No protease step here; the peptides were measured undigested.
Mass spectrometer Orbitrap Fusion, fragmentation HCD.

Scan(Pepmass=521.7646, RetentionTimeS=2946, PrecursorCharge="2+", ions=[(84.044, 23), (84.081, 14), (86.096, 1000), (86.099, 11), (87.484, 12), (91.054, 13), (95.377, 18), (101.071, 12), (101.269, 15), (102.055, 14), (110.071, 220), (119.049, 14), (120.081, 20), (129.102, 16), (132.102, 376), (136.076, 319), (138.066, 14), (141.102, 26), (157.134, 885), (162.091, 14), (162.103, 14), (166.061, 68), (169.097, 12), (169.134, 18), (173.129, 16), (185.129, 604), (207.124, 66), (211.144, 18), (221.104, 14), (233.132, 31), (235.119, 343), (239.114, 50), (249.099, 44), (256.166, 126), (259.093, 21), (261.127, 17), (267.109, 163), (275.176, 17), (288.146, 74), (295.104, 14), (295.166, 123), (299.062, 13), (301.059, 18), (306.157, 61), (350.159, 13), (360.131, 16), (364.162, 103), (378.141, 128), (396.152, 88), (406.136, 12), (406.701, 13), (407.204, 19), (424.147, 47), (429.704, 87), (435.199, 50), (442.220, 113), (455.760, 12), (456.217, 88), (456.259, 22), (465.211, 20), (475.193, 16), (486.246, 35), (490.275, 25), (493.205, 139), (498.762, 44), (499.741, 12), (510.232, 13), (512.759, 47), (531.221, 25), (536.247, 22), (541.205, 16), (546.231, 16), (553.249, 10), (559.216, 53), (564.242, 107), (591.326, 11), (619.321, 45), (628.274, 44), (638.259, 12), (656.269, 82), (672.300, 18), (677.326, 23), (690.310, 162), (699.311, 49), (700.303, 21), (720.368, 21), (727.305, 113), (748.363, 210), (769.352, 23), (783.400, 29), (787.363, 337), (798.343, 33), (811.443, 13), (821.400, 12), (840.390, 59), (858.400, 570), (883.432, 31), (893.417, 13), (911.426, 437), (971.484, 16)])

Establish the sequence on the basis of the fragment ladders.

The precursor is at m/z 521.7646, its charge is 2+, and its neutral mass is 1041.515 Da.

y series, read from the C-terminus, starting from water plus a proton (19.018):
y1 132.102: +113.084 = L/I
y2 295.166: +163.064 = Y
y4 553.249: +258.083 = perhaps E + E
y5 690.310: +137.061 = H
y6 787.363: +97.053 = P
y7 858.400: +71.037 = A
y8 971.484: +113.084 = L/I
Interval from the last y ion to the full peptide (MH+): 71.04 = A

b series read N-terminus first; origin at a proton (1.007):
b2 185.129: +184.122 = a gap (could be A + L/I, in either order)
b3 256.166: +71.037 = A
b5 490.275: +234.109 = a gap (could be A + Y, or F + S, or H + P, in either order)
b6 619.321: +129.046 = E
b7 748.363: +129.042 = E
b8 911.426: +163.063 = Y
End of the b ladder to MH+ - H2O: 113.09 = L/I

The peptide ALAPHEEYI is the match, with a theoretical mass of 1041.513 Da. Note that the steps do not separate L from I.

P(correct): 99%
What each peak is: 84.044 = immonium E-18, 86.096 = immonium L/I, 102.055 = immonium E, 110.071 = immonium H, 132.102 = y1, 136.076 = immonium Y, 141.102 = int AP-28, 157.134 = a2, 169.097 = int AP, 185.129 = b2, 207.124 = int PH-28, 235.119 = int PH, 239.114 = int HE-28, 249.099 = int HE-18, 256.166 = b3, 259.093 = int EE, 267.109 = int HE, 295.166 = y2, 306.157 = int APH, 364.162 = int PHE, 378.141 = int HEE-18, 396.152 = int HEE, 429.704 = y7^2, 435.199 = int APHE, 456.217 = b8^2, 486.246 = y8^2, 490.275 = b5, 493.205 = int PHEE, 512.759 = p-18^2, 553.249 = y4, 559.216 = int HEEY, 591.326 = a6, 619.321 = b6, 656.269 = int PHEEY, 672.300 = y5-18, 690.310 = y5, 720.368 = a7, 748.363 = b7, 769.352 = y6-18, 787.363 = y6, 840.390 = y7-18, 858.400 = y7, 883.432 = a8, 893.417 = b8-18, 911.426 = b8, 971.484 = y8